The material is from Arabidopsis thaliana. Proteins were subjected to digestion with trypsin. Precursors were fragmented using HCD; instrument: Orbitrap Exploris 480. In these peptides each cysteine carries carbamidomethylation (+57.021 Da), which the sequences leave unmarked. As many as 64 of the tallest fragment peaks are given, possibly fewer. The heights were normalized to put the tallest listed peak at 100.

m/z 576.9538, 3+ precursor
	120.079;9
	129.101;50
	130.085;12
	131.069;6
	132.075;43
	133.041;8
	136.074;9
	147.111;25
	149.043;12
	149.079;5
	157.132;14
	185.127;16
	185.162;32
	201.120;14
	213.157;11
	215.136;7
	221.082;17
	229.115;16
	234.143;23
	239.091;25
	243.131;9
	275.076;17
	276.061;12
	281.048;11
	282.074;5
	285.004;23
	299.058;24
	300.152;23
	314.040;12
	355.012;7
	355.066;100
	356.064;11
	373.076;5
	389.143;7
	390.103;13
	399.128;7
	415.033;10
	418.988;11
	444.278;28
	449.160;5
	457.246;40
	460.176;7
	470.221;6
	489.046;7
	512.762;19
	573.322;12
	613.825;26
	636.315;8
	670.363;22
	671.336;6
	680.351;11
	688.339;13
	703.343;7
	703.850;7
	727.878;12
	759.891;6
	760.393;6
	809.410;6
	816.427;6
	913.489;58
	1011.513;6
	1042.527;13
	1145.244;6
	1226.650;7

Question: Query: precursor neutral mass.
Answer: The neutral mass is 1727.840 Da, from (m/z − 1.00728) × 3.

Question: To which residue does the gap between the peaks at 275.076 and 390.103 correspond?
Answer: The spacing of 115.027 matches aspartate (D), whose residue mass is 115.027.

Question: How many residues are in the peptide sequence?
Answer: Length: 15 residues.

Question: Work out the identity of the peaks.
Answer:
- 147.11: y1
- 234.14: y2
- 444.28: y4
- 573.32: y5
- 688.34: y6
- 816.43: y7
- 913.49: y8
- 457.25: y8++
- 1042.53: y9
- 1226.65: y11
- 613.83: y11++
- 670.36: y12++
- 727.88: y13++
- 275.08: b2
- 390.10: b3
- 129.10: y1-H2O
- 130.09: y1-NH3
- 512.76: y9-H2O++
- 373.08: b3-NH3
- 300.15: int. DLA
- 389.14: int. CDL
- 470.22: int. EPKD
- 680.35: int. PKDEPL
- 133.04: imm(C(cam))

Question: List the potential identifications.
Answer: NCDLALEPKDEPLSK
P(correct): 99%

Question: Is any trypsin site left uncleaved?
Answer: missed=1; after K9.

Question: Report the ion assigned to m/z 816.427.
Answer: The ion at m/z 816.427 is y7, corresponding to the last 7 residues (KDEPLSK), charge 1+.

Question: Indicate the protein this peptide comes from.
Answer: Two-component response regulator-like APRR7 (APRR7, Q93WK5), residues 331 to 345; number of other genes with the same peptide: 2.

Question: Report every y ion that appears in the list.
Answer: y1, y2, y4, y5, y6, y7, y8, y9, y11, y12 and y13.